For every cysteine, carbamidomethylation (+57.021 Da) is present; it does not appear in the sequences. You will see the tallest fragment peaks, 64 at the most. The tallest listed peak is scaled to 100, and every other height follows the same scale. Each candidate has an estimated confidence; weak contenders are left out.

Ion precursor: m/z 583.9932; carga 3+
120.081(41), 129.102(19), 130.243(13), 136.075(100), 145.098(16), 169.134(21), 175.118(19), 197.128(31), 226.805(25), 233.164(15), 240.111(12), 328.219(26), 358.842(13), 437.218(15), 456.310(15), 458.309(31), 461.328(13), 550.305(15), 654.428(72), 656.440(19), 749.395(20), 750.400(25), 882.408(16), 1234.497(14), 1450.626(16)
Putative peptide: DALHLAGAPSYPVLLGR (0.90)
Modified residues: none
Calculated monoisotopic mass: 1748.9574 Da
Precursor error: +0.2 ppm
Matched intensity: 52%
Bonds covered: 6 of 16
Source protein: Peroxidase (OLEA9_A099911, A0A8S0SAY0)
Taxon: Olea europaea
Stretches of unproven order: D1-H4, A6-A8, P9-Y11, P12-V13, L14-G16
Interpreted peaks: 136.075 Imm-Y, 169.134 internal PV-CO, 175.118 y1, 197.128 internal PV, 437.218 b4, 458.309 y4, 550.305 b5, 654.428 y6, 749.395 b8

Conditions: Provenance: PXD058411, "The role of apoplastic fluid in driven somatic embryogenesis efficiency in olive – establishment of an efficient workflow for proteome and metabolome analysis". The sample was sourced from Olea europaea subsp. europaea. Conditions of this sample: strain: cultivar Galega vulgar, embryogenic line; material: conditioned culture medium (secretome). Protease for the digest: trypsin. The measurements were made on Orbitrap Exploris 240.